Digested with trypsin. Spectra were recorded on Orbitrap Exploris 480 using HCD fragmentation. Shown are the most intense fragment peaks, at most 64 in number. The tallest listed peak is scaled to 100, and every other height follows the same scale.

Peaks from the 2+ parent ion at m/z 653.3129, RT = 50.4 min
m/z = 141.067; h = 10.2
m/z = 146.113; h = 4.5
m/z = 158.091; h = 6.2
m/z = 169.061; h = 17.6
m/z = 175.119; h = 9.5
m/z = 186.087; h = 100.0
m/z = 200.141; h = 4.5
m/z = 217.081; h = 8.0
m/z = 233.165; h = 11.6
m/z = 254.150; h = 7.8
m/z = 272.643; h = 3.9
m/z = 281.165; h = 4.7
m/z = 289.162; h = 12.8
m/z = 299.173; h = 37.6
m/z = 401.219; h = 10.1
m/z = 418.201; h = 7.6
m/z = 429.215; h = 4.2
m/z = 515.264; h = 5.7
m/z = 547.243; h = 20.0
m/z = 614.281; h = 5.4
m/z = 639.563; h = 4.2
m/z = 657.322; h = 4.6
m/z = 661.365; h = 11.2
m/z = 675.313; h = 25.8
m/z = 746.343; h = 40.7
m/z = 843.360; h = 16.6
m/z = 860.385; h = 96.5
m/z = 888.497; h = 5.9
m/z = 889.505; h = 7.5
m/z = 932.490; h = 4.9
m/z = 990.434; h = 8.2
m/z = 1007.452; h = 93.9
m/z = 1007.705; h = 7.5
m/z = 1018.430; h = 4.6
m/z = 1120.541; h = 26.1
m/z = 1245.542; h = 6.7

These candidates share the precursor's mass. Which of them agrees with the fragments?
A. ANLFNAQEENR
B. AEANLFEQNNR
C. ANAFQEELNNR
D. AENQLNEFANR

Answer: A

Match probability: 0.99
Matched peaks: a2 = 158.091, b2-17 = 169.061, y1 = 175.119, b2 = 186.087, b3-18 = 281.165, y2 = 289.162, b3 = 299.173, y3 = 418.201, b4-17 = 429.215, y4 = 547.243, y5 = 675.313, y6 = 746.343, y7-17 = 843.360, y7 = 860.385, y8-17 = 990.434, y8 = 1007.452, y9 = 1120.541